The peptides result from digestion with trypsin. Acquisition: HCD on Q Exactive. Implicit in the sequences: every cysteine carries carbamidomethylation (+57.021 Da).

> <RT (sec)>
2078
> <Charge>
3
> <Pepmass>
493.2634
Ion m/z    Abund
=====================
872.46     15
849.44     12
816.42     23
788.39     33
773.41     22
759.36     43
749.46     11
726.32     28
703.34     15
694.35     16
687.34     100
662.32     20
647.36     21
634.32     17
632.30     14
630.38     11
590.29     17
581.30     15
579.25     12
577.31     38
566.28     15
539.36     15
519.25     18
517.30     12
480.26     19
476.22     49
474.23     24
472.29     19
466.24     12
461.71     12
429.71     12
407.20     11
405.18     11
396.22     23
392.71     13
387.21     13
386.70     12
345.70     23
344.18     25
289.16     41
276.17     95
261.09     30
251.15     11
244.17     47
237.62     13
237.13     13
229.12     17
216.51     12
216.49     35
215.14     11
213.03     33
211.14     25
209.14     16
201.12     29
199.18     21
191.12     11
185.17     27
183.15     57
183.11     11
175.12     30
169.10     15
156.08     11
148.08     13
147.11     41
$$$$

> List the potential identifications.
#1 PLASAHLTPAAGDTR, probability 99%

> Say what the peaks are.
687.34 is y_7+, 276.17 is y_2+, 183.15 is a_2+, 289.16 is b_6++, 577.31 is b_6+, 788.39 is y_8+, 175.12 is y_1+, 211.14 is b_2+, 344.18 is y_7++, 396.22 is b_8++, 345.70 is b_7++, 519.25 is y_5+, 590.29 is y_6+, 634.32 is y_13++

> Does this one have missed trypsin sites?
Count: 0.

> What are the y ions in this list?
y1, y2, y5, y6, y7, y8 and y13.

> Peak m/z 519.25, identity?
That peak, m/z 519.25, is y_5+: the last 5 residues (AGDTR), charge 1+.